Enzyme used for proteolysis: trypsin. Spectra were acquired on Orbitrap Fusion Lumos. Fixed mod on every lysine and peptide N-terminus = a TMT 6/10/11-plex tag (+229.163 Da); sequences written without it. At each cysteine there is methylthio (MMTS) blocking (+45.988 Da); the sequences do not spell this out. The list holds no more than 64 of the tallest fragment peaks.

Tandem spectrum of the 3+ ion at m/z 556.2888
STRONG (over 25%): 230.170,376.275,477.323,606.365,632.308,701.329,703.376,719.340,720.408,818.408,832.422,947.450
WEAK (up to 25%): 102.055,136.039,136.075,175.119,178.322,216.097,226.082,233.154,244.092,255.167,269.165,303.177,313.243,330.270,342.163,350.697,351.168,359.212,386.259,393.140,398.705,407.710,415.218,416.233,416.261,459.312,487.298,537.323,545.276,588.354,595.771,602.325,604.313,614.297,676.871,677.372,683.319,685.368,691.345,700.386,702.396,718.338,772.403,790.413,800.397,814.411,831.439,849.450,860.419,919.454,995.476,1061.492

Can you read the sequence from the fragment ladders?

With a charge of 3+, the precursor at m/z 556.2888 amounts to 1665.845 Da as a neutral molecule.

Start at 19.018 (water plus a proton) and follow the y series from the C-terminus:
y1 376.275: +357.257 = K(+229.16)
y2 477.323: +101.048 = T
y3 606.365: +129.042 = E
y4 720.408: +114.043 = N
y5 849.450: +129.042 = E
Intact peptide (MH+) less the final y ion: 817.40 = a gap of unknown composition

b series, N-terminal end first, starting from the mass of a proton (1.007):
b1 359.212: +358.205 = E with the terminal +229.16
b2 416.233: +57.021 = G
b3 545.276: +129.043 = E
b4 632.308: +87.032 = S
b5 719.340: +87.032 = S
b6 818.408: +99.068 = V
b7 947.450: +129.042 = E
b8 1061.492: +114.042 = N
Difference between MH+ less water and the last b ion: 587.35 = a gap of unknown composition

EGESSVENETK matches; calculated mass 1665.846 Da.

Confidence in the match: 0.99
Peak assignments:
ion	m/z
immonium E	102.055
internal EN-CO	216.097
internal EN-H2O	226.082
intact tag	230.170
internal EN	244.092
b1	359.212
y1	376.275
b2	416.233
y2-H2O	459.312
y2	477.323
b3	545.276
y3-H2O	588.354
a4	604.313
y3	606.365
b4-H2O	614.297
b4	632.308
a5	691.345
b5-H2O	701.329
y4-H2O	702.396
y4-NH3	703.376
b5	719.340
y4	720.408
a6	790.413
b6-H2O	800.397
b6	818.408
y5-H2O	831.439
y5-NH3	832.422
y5	849.450
a7	919.454
b7	947.450
b8	1061.492